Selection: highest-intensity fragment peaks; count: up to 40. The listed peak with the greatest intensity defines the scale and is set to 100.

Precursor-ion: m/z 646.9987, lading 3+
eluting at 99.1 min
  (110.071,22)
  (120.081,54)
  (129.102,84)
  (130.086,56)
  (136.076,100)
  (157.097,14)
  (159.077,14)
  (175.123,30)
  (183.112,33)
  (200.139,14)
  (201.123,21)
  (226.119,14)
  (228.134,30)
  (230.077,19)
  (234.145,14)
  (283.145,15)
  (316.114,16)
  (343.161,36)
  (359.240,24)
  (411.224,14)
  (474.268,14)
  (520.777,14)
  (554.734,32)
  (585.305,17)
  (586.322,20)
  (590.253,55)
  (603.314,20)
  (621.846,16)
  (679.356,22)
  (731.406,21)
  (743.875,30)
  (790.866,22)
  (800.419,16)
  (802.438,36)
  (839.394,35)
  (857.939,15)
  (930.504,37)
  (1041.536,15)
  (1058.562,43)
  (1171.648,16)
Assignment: not identified

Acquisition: The sample analysed here came from Homo sapiens. enzyme=trypsin. MS2 fragmentation method: HCD.